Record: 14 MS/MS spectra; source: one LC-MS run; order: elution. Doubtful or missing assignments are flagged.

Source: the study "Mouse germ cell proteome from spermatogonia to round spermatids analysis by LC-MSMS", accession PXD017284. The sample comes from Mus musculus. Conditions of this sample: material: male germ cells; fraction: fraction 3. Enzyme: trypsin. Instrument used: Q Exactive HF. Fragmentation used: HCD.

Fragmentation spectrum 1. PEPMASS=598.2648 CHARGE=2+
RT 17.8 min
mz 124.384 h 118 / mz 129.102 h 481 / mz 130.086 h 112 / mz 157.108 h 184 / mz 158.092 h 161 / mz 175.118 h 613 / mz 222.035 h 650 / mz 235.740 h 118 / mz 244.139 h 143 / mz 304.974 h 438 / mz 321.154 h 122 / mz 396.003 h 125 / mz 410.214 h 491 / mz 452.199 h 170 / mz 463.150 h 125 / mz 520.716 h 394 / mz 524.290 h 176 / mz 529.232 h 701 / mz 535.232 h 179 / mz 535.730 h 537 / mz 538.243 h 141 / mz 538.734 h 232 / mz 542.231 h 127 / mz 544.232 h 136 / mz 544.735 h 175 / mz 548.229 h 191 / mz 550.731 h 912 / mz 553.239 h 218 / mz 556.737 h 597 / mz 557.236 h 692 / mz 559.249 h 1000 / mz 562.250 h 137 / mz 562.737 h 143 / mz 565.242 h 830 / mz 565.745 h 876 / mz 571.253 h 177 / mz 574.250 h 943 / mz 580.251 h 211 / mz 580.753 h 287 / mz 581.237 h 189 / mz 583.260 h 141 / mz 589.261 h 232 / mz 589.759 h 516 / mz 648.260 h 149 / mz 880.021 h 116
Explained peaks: -
Suggested sequence: unidentified
Observed mass: 1194.515 Da

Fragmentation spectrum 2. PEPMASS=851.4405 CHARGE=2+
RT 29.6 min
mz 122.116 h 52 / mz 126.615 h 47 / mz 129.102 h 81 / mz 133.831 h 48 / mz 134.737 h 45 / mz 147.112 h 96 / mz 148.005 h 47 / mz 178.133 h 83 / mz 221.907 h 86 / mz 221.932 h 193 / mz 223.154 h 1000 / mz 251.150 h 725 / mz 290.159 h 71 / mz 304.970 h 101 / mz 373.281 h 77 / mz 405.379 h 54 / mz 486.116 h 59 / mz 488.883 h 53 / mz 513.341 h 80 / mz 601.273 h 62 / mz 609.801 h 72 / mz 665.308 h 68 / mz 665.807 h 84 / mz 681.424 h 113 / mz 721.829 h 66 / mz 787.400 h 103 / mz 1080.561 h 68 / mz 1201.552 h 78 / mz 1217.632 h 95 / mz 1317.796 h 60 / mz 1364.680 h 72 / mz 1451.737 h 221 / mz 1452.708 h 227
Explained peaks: y1-18 (129.102); y1 (147.112); a2 (223.154); b2 (251.150); y3 (373.281); b10^2 (601.273); b11^2 (665.308); b11^2+i (665.807); y9 (1080.561); b10 (1201.552); y10 (1217.632); y11 (1364.680); y12 (1451.737)
Suggested sequence: HISFHQEQGHQLLK - 99%
Mods: none
Precursor mass error: -4.8 ppm
Cleavages seen: 7 of 13
Observed mass: 1700.866 Da

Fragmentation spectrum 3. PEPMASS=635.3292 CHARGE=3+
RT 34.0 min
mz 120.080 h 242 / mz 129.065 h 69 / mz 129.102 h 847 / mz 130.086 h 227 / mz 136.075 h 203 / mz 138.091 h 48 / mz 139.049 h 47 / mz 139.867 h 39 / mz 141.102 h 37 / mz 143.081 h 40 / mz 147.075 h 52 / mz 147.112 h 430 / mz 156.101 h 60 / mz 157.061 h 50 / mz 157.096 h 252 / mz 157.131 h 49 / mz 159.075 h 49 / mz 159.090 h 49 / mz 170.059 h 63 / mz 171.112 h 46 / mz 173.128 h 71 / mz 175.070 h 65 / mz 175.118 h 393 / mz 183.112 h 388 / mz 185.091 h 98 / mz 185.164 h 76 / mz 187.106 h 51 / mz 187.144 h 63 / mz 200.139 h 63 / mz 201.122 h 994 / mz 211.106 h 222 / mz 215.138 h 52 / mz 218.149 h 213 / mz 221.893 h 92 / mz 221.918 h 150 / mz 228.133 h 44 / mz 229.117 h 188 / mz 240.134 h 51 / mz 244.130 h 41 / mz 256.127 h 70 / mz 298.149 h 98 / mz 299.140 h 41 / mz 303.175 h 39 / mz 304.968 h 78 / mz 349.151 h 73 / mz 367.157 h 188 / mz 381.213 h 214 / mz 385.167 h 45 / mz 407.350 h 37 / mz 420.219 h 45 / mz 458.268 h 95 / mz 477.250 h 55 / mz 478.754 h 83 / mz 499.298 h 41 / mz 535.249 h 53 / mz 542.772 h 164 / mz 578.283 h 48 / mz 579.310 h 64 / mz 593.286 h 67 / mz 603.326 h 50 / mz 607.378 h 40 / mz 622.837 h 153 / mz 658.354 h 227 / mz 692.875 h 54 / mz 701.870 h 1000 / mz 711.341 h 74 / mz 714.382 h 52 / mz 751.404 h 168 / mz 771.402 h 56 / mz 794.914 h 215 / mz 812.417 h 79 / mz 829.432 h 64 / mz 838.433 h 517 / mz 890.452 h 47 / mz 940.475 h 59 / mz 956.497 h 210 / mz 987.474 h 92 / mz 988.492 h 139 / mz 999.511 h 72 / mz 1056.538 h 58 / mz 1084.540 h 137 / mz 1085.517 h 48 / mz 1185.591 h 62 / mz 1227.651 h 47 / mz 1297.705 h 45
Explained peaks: y1 (175.118); a2 (201.122); b2-18 (211.106); b2 (229.117); b4-18 (385.167); y4 (458.268); y11^2 (622.837); y12^2 (658.354); y13^2 (701.870); y14^2 (751.404); y15^2 (794.914); y16-18^2 (829.432); y16^2 (838.433); y11-17 (1227.651); y12-18 (1297.705)
Suggested sequence: EVSSVSASSIQSQRPSVR - 90%
Mods: none
Precursor mass error: -5.3 ppm
Cleavages seen: 8 of 17
Observed mass: 1902.966 Da

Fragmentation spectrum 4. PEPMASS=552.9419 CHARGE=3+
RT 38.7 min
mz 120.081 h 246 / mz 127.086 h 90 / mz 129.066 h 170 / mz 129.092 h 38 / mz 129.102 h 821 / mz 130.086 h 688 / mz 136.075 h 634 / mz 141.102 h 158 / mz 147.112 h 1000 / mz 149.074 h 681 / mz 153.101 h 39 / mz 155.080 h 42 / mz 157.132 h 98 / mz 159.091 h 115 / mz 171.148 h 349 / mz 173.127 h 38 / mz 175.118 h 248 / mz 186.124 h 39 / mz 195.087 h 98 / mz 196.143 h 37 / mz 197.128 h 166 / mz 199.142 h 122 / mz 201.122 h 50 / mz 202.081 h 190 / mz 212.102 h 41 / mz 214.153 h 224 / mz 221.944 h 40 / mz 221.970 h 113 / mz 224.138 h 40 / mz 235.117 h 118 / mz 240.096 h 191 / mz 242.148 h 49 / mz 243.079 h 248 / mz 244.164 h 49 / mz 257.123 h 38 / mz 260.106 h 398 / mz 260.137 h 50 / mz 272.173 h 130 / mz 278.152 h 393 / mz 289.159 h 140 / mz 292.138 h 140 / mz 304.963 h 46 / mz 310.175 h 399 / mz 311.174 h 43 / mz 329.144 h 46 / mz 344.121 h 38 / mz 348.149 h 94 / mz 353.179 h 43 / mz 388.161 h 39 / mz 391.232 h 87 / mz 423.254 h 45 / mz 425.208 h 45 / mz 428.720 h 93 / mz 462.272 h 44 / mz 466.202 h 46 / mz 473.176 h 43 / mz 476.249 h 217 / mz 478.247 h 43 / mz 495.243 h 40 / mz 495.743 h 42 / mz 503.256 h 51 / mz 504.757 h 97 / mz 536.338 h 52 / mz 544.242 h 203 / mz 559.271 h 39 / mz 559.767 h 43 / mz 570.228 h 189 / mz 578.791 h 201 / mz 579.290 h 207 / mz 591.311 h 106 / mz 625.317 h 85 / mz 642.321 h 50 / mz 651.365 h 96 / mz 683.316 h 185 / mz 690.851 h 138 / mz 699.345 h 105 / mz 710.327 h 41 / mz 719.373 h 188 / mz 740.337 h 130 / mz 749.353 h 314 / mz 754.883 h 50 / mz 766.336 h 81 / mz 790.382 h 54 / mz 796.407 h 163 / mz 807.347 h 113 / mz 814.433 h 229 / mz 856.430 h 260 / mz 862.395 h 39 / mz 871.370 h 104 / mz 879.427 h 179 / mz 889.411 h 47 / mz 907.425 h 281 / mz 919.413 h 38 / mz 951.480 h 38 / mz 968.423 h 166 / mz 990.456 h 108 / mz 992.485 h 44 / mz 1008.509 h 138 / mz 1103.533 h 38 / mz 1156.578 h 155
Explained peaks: y1-18 (129.102); y1-17 (130.086); y1 (147.112); b2-17 (243.079); b2 (260.106); y2 (278.152); QEA internal (329.144); b3 (388.161); y3 (391.232); y7^2 (428.720); y4 (462.272); HQEA internal (466.202); y8^2 (478.247); y10^2 (578.791); y10^2+i (579.290); y5 (591.311); y12-17^2 (690.851); y6 (719.373); y13-17^2 (754.883); y7 (856.430); y10 (1156.578)
Suggested sequence: MQQLSNVHQEALMK - 99%
Mods: none
Precursor mass error: -5.1 ppm
Cleavages seen: 11 of 13
Observed mass: 1655.804 Da

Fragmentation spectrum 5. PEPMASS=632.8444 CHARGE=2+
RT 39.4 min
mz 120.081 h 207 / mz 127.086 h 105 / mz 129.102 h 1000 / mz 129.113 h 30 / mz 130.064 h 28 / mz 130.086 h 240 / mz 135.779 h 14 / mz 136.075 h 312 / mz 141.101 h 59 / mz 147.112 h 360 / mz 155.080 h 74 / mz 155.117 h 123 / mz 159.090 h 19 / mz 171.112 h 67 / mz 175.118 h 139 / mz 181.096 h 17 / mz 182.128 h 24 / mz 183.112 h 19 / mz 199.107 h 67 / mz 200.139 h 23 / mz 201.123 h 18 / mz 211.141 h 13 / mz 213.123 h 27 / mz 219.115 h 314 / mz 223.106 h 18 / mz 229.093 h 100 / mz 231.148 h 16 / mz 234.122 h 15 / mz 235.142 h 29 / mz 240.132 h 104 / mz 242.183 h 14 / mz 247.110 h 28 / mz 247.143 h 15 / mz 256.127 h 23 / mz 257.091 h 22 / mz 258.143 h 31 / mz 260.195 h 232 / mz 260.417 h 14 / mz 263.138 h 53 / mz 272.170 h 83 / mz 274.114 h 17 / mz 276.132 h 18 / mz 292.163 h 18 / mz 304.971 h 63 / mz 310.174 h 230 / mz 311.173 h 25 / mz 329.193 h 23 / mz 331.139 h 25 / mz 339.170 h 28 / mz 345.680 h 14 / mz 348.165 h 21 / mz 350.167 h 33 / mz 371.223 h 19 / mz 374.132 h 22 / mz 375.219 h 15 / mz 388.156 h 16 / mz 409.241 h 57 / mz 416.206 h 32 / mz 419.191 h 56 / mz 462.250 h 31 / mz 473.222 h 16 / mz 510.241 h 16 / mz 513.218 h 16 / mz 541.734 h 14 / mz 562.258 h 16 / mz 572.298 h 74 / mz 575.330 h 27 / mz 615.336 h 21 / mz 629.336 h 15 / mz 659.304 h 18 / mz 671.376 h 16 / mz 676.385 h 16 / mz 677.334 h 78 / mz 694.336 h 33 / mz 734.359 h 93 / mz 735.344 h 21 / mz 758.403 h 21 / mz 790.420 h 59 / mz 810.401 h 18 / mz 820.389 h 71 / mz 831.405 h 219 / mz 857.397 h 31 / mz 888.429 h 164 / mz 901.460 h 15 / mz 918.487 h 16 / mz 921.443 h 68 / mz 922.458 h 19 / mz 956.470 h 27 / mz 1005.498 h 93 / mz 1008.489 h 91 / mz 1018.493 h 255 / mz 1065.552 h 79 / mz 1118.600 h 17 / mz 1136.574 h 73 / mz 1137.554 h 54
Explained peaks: imm F (120.081); y1-18 (129.102); y1-17 (130.086); y1 (147.112); b2-18 (182.128); b2-17 (183.112); b2 (200.139); y2-18 (242.183); y2 (260.195); b3-18 (329.193); b6^2 (345.680); y3 (375.219); y4 (462.250); y5 (575.330); y6 (676.385); y7 (790.420); y8-17 (901.460); y8 (918.487); b9 (1005.498); y9 (1065.552); b10 (1118.600); y10 (1136.574)
Suggested sequence: KAFQNTLSDLK - 99%
Mods: none
Precursor mass error: -6.4 ppm
Cleavages seen: 10 of 10
Observed mass: 1263.674 Da

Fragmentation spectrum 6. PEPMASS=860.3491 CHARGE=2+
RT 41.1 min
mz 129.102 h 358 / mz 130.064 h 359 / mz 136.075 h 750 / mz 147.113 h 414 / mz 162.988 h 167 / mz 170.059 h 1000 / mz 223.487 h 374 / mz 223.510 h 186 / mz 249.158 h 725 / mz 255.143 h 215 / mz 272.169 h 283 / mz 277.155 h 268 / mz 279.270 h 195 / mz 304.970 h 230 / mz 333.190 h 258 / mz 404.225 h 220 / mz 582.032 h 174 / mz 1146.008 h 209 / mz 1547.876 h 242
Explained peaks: -
Suggested sequence: no reliable match
Observed mass: 1718.684 Da

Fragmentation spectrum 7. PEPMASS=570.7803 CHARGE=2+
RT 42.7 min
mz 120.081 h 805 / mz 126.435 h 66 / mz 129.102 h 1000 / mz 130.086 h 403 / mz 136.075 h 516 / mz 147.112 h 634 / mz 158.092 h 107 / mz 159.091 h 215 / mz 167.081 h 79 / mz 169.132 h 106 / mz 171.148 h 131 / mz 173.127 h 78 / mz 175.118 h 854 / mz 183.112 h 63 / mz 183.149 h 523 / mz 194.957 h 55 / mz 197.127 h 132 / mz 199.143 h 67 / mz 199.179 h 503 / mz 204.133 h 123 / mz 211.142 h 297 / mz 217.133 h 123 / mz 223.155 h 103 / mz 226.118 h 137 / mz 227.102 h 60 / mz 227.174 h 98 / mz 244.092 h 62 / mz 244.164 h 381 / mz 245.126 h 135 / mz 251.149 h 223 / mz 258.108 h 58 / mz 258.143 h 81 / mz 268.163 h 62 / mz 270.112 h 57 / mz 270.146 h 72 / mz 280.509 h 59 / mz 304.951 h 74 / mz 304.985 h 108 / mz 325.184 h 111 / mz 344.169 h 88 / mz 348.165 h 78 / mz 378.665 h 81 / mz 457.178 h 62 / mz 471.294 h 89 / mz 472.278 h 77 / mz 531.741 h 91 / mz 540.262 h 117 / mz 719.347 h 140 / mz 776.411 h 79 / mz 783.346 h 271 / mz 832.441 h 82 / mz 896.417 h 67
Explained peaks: -
Suggested sequence: not identified
Observed mass: 1139.546 Da

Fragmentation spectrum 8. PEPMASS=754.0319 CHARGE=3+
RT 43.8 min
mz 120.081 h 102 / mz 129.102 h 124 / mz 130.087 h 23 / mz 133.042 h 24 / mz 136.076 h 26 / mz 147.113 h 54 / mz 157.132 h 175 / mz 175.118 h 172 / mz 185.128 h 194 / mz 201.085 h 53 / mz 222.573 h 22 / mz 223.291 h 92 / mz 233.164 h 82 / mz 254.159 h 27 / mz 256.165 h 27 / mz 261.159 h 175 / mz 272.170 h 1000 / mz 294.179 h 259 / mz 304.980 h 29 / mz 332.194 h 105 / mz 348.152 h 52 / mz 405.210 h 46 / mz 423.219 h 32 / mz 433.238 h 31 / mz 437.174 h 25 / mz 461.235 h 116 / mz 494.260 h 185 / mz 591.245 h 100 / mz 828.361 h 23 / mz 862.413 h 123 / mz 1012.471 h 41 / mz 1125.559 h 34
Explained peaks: imm C(cam) (133.042); imm Y (136.076); a2 (157.132); y1 (175.118); b2 (185.128); AE internal (201.085); y2-18 (254.159); b3 (256.165); y2 (272.170); PSHD internal (437.174); PGPSHD internal (591.245); y8 (862.413); b9 (1012.471); b10 (1125.559)
Suggested sequence: LAAAEQYHQILC[+57.0215]PGPSHDPR - 90%
Mods: carbamidomethylation on C12
Precursor mass error: -5.1 ppm
Cleavages seen: 7 of 19
Observed mass: 2259.074 Da

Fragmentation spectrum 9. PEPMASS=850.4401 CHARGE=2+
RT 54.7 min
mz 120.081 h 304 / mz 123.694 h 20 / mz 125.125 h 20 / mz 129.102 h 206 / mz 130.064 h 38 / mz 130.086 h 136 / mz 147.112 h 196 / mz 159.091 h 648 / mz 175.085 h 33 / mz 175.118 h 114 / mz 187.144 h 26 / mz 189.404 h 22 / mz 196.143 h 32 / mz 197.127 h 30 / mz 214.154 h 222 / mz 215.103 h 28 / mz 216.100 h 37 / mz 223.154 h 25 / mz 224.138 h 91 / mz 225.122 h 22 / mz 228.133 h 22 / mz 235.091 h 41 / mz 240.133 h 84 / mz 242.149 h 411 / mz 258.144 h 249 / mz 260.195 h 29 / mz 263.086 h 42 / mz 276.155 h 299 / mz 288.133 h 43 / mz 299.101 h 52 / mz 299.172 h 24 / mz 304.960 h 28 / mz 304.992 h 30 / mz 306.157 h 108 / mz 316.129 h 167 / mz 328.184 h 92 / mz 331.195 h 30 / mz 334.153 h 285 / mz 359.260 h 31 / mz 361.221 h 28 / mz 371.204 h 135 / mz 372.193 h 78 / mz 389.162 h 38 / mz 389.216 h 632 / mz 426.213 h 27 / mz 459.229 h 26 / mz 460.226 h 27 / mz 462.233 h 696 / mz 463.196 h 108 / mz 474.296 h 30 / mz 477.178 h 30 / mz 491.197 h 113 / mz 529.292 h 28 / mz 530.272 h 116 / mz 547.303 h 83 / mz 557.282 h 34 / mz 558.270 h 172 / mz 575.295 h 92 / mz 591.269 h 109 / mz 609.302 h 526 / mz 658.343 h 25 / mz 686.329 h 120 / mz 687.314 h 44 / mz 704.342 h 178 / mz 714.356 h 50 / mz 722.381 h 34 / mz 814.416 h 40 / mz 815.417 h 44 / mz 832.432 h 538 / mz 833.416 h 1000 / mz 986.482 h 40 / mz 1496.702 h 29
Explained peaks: -
Suggested sequence: no confident match
Observed mass: 1698.866 Da

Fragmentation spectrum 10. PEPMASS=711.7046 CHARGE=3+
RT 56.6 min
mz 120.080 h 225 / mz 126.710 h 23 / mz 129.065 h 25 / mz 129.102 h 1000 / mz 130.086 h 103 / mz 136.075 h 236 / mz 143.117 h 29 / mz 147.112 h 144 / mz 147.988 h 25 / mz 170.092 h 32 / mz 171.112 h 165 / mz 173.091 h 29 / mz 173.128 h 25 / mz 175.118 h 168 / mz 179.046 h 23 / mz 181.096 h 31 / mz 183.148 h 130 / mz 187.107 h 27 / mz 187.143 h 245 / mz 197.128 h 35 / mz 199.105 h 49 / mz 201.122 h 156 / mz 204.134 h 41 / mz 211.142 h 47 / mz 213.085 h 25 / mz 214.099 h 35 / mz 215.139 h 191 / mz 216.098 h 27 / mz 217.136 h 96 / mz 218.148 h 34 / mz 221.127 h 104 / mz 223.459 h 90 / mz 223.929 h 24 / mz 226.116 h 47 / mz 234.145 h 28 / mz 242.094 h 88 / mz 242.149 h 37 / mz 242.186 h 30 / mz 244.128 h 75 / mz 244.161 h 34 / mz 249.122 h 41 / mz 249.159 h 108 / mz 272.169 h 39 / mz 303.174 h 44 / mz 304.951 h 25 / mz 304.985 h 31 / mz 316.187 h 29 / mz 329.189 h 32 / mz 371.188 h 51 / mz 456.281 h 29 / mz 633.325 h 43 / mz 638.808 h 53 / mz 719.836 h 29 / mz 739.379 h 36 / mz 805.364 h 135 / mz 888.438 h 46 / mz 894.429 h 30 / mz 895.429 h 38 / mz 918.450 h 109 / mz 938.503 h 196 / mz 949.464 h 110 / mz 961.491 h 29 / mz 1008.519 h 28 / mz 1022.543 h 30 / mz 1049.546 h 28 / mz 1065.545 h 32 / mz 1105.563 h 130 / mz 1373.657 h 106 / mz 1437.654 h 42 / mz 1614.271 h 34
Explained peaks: -
Suggested sequence: none found
Observed mass: 2132.092 Da

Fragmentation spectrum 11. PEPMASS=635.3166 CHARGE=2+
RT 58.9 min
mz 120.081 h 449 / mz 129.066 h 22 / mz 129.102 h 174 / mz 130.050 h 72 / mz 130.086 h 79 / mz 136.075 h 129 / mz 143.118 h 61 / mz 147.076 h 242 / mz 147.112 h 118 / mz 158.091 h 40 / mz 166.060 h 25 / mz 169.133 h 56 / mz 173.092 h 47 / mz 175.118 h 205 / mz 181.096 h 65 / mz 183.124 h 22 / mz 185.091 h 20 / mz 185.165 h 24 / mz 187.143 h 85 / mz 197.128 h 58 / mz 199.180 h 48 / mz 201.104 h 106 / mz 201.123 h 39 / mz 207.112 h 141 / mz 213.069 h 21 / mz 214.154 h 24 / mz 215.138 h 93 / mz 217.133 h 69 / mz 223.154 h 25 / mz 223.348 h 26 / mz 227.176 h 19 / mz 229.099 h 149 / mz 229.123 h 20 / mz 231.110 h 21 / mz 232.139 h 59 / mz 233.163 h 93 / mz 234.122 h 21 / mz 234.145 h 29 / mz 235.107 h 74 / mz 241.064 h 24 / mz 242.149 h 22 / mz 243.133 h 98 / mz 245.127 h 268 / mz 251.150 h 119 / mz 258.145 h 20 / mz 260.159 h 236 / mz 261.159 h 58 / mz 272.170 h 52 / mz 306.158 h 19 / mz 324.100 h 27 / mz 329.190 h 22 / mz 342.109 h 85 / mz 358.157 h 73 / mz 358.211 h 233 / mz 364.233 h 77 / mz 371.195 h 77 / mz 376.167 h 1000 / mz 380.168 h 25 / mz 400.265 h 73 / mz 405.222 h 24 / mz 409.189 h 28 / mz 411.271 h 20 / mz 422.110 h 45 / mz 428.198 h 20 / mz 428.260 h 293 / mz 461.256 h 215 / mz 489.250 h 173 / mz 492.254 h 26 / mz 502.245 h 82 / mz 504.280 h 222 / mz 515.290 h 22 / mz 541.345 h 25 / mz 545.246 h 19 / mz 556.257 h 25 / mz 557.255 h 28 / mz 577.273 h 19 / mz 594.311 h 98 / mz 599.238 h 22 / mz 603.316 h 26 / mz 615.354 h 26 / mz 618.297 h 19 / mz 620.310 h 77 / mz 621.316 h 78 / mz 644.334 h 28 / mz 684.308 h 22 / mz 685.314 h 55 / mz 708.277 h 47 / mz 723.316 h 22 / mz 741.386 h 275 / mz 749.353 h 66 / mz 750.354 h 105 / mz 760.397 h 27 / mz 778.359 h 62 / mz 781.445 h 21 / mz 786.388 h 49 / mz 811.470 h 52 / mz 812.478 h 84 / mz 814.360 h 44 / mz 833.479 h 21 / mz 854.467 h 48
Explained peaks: -
Suggested sequence: unknown
Observed mass: 1268.619 Da

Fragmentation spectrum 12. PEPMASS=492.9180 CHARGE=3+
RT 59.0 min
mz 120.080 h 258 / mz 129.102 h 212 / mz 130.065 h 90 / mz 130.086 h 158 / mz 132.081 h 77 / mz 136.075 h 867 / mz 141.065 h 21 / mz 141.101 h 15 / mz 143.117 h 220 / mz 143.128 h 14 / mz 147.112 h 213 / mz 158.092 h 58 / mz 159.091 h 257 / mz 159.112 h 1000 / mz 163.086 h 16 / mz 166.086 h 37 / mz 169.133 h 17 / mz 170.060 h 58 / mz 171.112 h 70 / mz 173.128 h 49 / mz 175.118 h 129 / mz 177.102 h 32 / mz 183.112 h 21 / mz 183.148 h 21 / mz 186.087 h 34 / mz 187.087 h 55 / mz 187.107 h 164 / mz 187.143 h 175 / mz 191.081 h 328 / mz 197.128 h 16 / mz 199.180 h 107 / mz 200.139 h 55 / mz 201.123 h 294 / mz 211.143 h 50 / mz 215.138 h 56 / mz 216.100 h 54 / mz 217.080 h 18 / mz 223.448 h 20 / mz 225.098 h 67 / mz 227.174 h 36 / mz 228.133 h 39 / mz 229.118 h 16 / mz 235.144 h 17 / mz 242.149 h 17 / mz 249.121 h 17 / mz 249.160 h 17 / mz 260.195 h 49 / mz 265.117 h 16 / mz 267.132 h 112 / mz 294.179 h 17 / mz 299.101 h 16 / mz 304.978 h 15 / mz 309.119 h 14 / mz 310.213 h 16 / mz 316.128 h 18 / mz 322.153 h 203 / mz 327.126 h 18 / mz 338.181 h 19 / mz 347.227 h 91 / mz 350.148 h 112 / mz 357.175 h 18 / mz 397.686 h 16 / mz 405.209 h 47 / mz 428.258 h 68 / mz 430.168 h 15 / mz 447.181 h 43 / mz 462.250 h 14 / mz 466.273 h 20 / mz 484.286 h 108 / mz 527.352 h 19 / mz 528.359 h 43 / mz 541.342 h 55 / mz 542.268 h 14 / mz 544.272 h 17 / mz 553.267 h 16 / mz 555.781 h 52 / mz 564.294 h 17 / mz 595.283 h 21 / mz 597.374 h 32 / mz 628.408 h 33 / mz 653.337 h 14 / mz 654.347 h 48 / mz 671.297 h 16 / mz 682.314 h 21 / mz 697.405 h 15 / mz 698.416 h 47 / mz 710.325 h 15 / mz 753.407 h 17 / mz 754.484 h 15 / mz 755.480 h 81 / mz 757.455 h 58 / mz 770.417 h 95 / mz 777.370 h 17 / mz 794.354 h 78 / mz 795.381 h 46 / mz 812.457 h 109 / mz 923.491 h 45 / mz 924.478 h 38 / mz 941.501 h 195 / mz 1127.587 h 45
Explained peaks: y1-18 (129.102); y1-17 (130.086); imm Y (136.075); y1 (147.112); imm W (159.091); a2 (159.112); SL-28 internal (173.128); SL-18 internal (183.112); b2 (187.107); TL-28 internal (187.143); TL-18 internal (197.128); SL internal (201.123); TL internal (215.138); HS internal (225.098); y2 (260.195); WE internal (316.128); YW-28 internal (322.153); LHS internal (338.181); y3 (347.227); YW internal (350.148); WEN internal (430.168); y8-18^2 (462.250); y4-18 (466.273); y4 (484.286); y9-17^2 (555.781); y9^2 (564.294); y5 (597.374); y6 (698.416); y7 (812.457); y8-18 (923.491); y8-17 (924.478); y8 (941.501); y9 (1127.587)
Suggested sequence: SVYWENTLHSLK - 99%
Mods: none
Precursor mass error: -5.9 ppm
Cleavages seen: 10 of 11
Observed mass: 1475.732 Da

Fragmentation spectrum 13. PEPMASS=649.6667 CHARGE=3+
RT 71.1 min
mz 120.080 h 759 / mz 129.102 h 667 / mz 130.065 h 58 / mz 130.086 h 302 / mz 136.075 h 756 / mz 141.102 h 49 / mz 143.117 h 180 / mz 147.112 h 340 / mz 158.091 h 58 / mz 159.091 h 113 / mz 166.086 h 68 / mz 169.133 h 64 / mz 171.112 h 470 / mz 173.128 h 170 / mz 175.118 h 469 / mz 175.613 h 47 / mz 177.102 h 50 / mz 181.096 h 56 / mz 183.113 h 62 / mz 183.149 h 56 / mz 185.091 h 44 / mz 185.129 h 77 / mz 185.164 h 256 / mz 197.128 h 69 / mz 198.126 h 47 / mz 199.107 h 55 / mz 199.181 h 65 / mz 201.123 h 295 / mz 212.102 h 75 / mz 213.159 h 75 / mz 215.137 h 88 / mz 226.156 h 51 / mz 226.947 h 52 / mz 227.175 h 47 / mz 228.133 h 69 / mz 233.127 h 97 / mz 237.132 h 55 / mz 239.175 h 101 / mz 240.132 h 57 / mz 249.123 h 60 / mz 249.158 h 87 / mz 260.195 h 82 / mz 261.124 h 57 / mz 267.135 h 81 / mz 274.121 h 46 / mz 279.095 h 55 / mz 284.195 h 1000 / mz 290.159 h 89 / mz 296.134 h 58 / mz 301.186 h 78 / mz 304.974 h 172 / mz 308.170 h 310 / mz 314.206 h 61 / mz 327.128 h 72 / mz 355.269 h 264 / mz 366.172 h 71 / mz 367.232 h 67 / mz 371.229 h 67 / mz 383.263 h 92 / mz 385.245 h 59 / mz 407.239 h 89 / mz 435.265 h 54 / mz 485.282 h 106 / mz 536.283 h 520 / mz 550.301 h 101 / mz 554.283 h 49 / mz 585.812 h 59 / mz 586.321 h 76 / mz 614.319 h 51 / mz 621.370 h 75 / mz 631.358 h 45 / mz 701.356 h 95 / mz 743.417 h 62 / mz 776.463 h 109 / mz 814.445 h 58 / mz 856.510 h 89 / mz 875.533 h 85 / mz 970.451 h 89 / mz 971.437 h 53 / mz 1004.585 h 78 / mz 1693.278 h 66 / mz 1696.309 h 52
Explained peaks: imm Y (136.075); y1-17 (158.091); y1 (175.118); b2 (237.132); y5 (485.282); y11^2 (585.812); b5 (614.319); y7 (701.356); y8 (814.445)
Suggested sequence: HVYLTYENLLSEPVGGR - 50%; else other - 50%
Observed mass: 1945.978 Da

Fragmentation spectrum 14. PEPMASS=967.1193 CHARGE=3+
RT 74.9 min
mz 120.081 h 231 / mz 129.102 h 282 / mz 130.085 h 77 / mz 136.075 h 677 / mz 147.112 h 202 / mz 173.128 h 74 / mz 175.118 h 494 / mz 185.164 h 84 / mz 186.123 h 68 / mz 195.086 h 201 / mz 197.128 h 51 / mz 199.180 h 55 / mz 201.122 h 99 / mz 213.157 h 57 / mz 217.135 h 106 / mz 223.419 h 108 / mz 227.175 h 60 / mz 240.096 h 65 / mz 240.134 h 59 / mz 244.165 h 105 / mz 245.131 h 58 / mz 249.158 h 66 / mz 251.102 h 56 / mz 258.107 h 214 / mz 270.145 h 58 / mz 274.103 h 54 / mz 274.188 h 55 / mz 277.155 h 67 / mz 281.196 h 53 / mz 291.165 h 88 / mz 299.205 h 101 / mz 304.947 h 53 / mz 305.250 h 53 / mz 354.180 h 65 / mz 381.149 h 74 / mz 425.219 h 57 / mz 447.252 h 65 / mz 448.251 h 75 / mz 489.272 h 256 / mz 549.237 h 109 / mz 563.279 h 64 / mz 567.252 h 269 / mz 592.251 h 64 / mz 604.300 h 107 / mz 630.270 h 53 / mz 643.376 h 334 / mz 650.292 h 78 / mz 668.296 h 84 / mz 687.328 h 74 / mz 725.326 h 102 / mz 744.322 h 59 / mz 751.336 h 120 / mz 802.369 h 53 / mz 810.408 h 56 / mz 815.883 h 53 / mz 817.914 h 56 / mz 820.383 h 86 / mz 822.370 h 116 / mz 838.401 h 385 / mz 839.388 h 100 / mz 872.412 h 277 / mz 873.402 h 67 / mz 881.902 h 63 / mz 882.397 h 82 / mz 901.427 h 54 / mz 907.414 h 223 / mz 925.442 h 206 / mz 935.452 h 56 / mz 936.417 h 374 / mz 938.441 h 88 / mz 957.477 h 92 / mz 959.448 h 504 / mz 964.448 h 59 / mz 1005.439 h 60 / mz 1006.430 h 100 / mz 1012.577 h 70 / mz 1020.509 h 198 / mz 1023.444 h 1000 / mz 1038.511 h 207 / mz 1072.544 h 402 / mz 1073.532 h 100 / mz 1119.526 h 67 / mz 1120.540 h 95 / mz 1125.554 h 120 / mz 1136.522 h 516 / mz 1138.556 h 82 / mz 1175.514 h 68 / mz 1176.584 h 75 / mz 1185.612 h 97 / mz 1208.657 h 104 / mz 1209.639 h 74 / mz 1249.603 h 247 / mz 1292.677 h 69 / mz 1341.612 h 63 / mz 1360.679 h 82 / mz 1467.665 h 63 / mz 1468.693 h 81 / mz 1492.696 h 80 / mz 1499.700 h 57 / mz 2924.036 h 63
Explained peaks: -
Suggested sequence: no reliable match
Observed mass: 2898.336 Da